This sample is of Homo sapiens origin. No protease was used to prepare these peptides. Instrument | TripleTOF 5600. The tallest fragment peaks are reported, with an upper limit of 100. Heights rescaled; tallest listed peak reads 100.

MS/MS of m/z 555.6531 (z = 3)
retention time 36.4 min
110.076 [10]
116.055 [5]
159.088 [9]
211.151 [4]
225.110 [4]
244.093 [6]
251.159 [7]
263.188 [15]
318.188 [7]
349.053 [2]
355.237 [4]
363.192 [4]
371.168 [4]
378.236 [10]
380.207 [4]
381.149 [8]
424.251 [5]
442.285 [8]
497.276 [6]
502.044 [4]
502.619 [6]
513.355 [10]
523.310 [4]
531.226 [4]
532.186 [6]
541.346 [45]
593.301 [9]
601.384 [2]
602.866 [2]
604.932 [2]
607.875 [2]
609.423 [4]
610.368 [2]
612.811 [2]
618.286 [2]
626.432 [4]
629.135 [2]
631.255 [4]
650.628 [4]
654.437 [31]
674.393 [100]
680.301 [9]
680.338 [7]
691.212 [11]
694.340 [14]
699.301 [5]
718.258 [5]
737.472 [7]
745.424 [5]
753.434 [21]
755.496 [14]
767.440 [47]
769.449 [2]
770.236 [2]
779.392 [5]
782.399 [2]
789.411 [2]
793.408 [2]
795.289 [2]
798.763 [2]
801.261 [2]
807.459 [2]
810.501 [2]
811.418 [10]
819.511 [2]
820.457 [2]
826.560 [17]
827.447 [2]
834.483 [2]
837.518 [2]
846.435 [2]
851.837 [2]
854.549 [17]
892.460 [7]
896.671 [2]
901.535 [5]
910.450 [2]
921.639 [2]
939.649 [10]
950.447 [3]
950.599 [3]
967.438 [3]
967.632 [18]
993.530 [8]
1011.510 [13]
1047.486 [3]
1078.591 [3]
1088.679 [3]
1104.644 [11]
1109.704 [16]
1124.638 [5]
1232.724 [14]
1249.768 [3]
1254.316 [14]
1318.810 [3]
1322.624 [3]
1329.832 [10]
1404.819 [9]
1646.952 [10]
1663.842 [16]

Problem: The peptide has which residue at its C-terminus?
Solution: L/I, that is, leucine or isoleucine.

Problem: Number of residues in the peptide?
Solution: The peptide is 14 residues long.

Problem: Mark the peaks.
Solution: 244.093 is internal QD, 318.188 is y2, 355.237 is b3, 378.236 is b7^2, 381.149 is internal HQD, 424.251 is b4-H2O, 442.285 is b4, 497.276 is y8-H2O^2, 513.355 is a5, 541.346 is b5, 607.875 is b11-H2O^2, 626.432 is a6, 654.437 is b6, 674.393 is b12^2, 680.301 is y5-H2O, 737.472 is b7-H2O, 755.496 is b7, 767.440 is b13^2, 793.408 is y6-H2O, 811.418 is y6, 826.560 is a8, 837.518 is b8-NH3, 854.549 is b8, 892.460 is y7-H2O, 910.450 is y7, 939.649 is a9, 950.599 is b9-NH3, 967.632 is b9, 993.530 is y8-H2O, 1011.510 is y8, 1124.638 is y9, 1232.724 is b11

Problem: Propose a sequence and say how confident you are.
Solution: RVVSVLTVLHQDWL
Estimated confidence: near certain

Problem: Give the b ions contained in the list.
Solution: b3, b4, b5, b6, b7, b8, b9, b11, b12 and b13.

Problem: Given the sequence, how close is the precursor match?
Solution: The m/z calculates to 555.6543, so the error is -2.1 ppm.

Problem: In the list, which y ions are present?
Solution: y2, y6, y7, y8 and y9.

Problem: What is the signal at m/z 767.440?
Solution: You are looking at b13^2 at m/z 767.440, which corresponds to the first 13 residues (RVVSVLTVLHQDW), charge 2+.